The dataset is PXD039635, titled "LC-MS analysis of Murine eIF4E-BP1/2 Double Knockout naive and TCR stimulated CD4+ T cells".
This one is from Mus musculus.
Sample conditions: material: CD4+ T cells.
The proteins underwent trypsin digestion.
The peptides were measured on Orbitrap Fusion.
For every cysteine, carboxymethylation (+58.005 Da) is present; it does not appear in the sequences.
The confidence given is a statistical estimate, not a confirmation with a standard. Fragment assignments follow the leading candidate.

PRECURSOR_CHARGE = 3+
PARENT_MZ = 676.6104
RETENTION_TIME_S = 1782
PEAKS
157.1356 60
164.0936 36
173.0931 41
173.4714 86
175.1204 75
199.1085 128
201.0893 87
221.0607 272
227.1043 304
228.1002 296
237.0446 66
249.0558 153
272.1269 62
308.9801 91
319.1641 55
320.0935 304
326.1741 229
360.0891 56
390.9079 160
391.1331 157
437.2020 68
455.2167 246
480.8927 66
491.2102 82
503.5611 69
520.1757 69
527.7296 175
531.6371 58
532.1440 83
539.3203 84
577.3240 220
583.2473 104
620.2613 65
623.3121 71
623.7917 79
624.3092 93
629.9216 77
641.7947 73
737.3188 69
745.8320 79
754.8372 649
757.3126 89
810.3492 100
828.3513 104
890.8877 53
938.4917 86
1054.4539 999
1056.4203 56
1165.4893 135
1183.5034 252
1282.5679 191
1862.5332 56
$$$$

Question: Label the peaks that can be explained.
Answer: 173.0931 (internal AE-CO); 199.1085 (internal EP-CO); 201.0893 (internal AE); 221.0607 (a2); 227.1043 (internal EP); 249.0558 (b2); 272.1269 (internal AAE); 319.1641 (y3); 320.0935 (b3); 326.1741 (internal PEV); 391.1331 (b4); 455.2167 (internal EPEV); 491.2102 (y5); 520.1757 (b5); 527.7296 (y10++); 583.2473 (y11-H2O++); 620.2613 (y6); 641.7947 (y12++); 745.8320 (y14-H2O++); 754.8372 (y14++); 757.3126 (y7); 810.3492 (y8-H2O); 828.3513 (y8); 1054.4539 (y10); 1165.4893 (y11-H2O); 1183.5034 (y11); 1282.5679 (y12)

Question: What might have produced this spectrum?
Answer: SCAAEPEVEPEAHEGDGDK, probability 0.99